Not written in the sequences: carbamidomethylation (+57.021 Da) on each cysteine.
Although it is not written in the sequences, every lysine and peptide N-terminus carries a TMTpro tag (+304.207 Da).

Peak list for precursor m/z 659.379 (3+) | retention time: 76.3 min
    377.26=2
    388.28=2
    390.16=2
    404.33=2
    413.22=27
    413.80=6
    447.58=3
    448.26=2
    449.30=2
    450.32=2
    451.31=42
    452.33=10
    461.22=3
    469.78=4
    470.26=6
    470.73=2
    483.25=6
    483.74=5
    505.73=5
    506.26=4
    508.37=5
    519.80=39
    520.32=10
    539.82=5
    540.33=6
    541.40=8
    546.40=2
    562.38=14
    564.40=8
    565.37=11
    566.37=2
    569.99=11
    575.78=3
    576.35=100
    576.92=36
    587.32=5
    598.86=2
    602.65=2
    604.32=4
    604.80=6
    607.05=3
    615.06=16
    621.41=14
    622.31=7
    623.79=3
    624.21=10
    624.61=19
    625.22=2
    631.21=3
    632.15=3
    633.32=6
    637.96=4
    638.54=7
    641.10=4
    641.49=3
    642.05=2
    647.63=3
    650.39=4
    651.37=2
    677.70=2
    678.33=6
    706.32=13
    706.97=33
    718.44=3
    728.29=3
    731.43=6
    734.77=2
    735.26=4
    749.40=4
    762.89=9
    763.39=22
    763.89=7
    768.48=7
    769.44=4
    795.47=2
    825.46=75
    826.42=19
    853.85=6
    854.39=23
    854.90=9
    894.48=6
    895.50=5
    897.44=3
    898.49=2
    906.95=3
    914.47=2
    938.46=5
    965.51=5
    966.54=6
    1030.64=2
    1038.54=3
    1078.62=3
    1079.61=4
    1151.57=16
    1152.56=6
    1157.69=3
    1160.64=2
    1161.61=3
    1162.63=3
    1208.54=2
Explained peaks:
451.31 y1
508.37 y2
565.37 y3
825.46 y5
413.22 y5++
938.46 y6
718.44 y10++
404.33 b1
541.40 b2
1038.54 b6
1151.57 b7
576.35 b7++
624.61 b8++
706.32 b9++
763.39 b11++
621.41 b3-NH3
519.80 b6++ or y7++
452.33 y1 M+1
566.37 y3 M+1
622.31 b3-NH3 M+1
826.42 y5 M+1
1152.56 b7 M+1
Suggested sequence: VHPDWVIPYGGK (almost certain)
Mods: only the fixed ones | Monoisotopic mass: 1975.1177 Da | Explained intensity: 51% | Cleavages seen: 8 of 11 | Source protein: Glycoside hydrolase (KY5_1385c, A0A291Q4G2) | Residues whose order the peaks leave open: P3-V6

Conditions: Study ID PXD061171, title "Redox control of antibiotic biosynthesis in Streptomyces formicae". Biological source: Streptomyces formicae. Sample conditions: material: whole-cell biomass; medium: SFM agar; time: 5 days growth. Proteins were proteolysed with trypsin. Note that the data were acquired on Orbitrap Eclipse with CID fragmentation. Fragment m/z values are accurate only to about 0.5.